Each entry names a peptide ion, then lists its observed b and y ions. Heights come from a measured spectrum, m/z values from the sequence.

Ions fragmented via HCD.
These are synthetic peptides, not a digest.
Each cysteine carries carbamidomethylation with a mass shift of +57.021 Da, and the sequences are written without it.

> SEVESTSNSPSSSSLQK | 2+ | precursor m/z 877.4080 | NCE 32
147.113 9 y1
217.082 100 b2
275.171 10 y2
316.150 54 b3
388.255 7 y3
445.193 19 b4
475.287 18 y4
532.225 5 b5
562.320 16 y5
633.273 2 b6
649.352 13 y6
736.384 7 y7
833.436 94 y8
920.468 43 y9
1034.511 29 y10
1121.543 47 y11
1222.591 27 y12
1309.623 41 y13
1438.666 20 y14
1537.734 3 y15

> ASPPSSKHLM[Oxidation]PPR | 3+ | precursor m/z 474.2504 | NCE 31
159.076 11 b2
175.119 7 y1
272.172 1 y2
315.176 2 y5^2
369.224 15 y3
383.705 8 y6^2
491.269 5 y8^2
516.260 5 y4
534.785 13 y9^2
583.311 100 y10^2
629.344 7 y5
631.837 38 y11^2
766.403 9 y6
1068.562 1 y9

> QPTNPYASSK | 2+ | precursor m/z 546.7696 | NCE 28
147.113 3 y1
226.119 1 b2
234.145 5 y2
321.177 10 y3
326.669 3 y6^2
327.166 1 b3
383.690 2 y7^2
392.214 9 y4
434.214 2 y8^2
441.209 1 b4
482.740 3 y9^2
538.262 100 b5
555.277 5 y5
652.330 59 y6
766.373 6 y7
859.394 1 b8
867.421 7 y8
946.427 1 b9
964.473 1 y9

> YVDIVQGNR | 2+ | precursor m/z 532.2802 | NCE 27
175.119 1 y1
263.139 20 b2
287.159 1 y5^2
289.162 1 y2
343.701 1 y6^2
346.183 10 y3
378.166 25 b3
401.214 1 y7^2
450.749 1 y8^2
474.242 21 y4
491.250 6 b4
573.310 37 y5
590.318 2 b5
686.394 16 y6
718.377 1 b6
775.398 1 b7
801.421 100 y7
900.490 8 y8

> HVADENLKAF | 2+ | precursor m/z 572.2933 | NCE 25
166.086 67 y1
237.135 55 b2
365.218 18 y3
423.199 8 b4
489.754 100 b9^2
552.241 7 b5
666.284 34 b6
721.388 12 y6
779.368 88 b7
907.452 90 y8
907.463 90 b8
1006.520 20 y9

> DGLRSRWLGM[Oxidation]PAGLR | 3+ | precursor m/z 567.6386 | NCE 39
173.056 4 b2
175.119 73 y1
257.161 36 y5^2
286.140 3 b3
288.203 5 y2
343.191 18 b6^2
345.224 13 y3
416.262 23 y4
436.230 4 b7^2
442.241 8 b4
492.772 2 b8^2
513.314 100 y5
521.283 9 b9^2
594.801 10 b10^2
630.338 5 y11^2
685.374 3 b6
707.356 6 b13^2
717.371 5 y7

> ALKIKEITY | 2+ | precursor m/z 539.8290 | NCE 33
182.081 95 y1
185.128 30 b2
283.129 100 y2
313.223 11 b3
342.226 4 b6^2
396.213 2 y3
398.768 5 b7^2
426.307 35 b4
447.768 52 y7^2
449.292 15 b8^2
504.310 12 y8^2
525.255 2 y4
554.402 5 b5
653.350 30 y5
683.445 17 b6
766.435 35 y6
796.529 20 b7
894.529 40 y7
897.577 13 b8
1007.614 1 y8

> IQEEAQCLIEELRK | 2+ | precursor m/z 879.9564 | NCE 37
147.113 4 y1
242.150 95 b2
303.214 20 y2
371.193 32 b3
416.298 51 y3
500.235 10 b4
530.795 3 y8^2
545.341 37 y4
571.272 5 b5
630.342 2 y10^2
674.383 60 y5
699.331 2 b6
787.467 53 y6
859.361 2 b7
900.551 48 y7
1060.582 100 y8
1188.641 56 y9
1259.678 69 y10
1388.720 40 y11
1517.763 73 y12
1645.821 3 y13